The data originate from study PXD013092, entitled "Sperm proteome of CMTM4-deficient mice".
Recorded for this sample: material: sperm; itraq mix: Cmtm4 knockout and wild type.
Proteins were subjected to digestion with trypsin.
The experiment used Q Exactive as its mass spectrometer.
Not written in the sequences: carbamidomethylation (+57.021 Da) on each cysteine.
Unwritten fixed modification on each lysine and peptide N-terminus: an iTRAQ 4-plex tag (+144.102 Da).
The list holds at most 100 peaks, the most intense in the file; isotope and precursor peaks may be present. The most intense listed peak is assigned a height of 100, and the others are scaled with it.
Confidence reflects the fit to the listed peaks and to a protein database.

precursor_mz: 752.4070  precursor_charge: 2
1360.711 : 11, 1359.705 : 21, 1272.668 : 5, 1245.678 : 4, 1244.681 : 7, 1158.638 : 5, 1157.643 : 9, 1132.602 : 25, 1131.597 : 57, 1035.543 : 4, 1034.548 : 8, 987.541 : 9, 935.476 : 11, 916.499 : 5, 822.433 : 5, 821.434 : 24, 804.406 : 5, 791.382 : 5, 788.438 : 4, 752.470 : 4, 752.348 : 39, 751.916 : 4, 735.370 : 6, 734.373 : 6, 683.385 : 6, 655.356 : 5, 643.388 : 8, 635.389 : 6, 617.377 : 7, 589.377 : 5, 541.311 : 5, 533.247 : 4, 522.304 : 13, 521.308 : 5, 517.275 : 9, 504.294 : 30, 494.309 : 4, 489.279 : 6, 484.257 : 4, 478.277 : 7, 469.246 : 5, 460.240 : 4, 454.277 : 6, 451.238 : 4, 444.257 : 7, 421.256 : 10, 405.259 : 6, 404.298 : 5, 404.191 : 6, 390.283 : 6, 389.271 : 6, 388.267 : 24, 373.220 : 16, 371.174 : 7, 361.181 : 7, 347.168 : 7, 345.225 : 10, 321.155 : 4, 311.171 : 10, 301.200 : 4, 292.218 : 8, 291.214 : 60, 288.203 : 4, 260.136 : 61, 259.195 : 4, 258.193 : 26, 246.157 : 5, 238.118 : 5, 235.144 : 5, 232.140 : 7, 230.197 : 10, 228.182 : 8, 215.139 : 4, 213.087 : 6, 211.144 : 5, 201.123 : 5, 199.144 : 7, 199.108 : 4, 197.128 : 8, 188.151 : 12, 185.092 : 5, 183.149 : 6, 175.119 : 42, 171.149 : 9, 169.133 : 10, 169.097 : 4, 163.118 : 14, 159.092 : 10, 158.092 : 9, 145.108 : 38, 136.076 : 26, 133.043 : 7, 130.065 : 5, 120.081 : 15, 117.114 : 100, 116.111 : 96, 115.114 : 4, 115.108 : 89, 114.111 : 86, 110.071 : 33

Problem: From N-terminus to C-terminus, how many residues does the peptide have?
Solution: 11 residues.

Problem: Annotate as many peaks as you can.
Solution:
114.111  tag reporter
115.108  tag reporter
115.114  tag reporter
116.111  tag reporter
117.114  tag reporter
133.043  immonium C(cam)
136.076  immonium Y
145.108  cleaved tag
158.092  y1-NH3
175.119  y1
232.140  a1
260.136  b1
311.171  PVN internal
321.155  y2-NH3
345.225  a2
371.174  PLC internal
373.220  b2
484.257  PLCI internal
521.308  PVNPL internal
683.385  b5
804.406  y6-NH3
821.434  y6
822.433  y6 M+1
935.476  y7
1034.548  y8
1035.543  y8 M+1
1131.597  y9
1132.602  y9 M+1
1244.681  y10
1245.678  y10 M+1

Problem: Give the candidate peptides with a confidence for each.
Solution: DIPVNPLCIYR (confidence 99%)

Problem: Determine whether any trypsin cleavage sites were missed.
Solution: None.